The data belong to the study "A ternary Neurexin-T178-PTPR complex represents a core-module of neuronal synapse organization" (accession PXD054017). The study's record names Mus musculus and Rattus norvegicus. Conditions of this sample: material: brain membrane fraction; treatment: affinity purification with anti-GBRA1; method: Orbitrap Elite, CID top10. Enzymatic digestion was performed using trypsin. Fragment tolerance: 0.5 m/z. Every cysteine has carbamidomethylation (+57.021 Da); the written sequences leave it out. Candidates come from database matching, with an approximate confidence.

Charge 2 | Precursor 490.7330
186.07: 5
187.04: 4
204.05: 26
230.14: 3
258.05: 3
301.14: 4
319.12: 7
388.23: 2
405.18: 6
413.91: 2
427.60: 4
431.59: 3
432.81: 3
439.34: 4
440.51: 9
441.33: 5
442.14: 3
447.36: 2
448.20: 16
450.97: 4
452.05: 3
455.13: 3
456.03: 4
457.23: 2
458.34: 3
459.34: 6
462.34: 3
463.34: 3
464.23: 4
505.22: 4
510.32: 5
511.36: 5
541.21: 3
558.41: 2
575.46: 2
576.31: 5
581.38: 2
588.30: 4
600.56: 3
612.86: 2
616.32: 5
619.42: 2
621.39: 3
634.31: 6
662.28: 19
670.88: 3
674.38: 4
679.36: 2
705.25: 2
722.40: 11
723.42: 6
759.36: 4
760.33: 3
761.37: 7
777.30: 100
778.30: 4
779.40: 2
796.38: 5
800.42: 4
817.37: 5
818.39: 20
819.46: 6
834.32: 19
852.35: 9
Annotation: 204.05: y2 +GK, 319.12: y3 +D, 505.22: y4 +W, 576.31: y5 +A, 796.38: y7 +GY, 405.18: b3 +[Formyl]-RGY, 662.28: b5 +AW, 777.30: b6 +D, 834.32: b7 +G, 186.07: y2-H2O, 301.14: y3-H2O, 388.23: b3-NH3, 759.36: b6-H2O, 817.37: b7-NH3, 448.20: a4
ID: [Formyl]-RGYAWDGK (confidence 90%)
Modifications: formylation on the N-terminus; Elemental formula: C44H61N13O13; Calculated monoisotopic mass: 979.4512 Da; Matched intensity: 52%; Backbone bonds with an ion: 6 of 7; Protein match: Gamma-aminobutyric acid receptor subunit alpha-1 (Gabra1, P62812); Position in protein: 339-346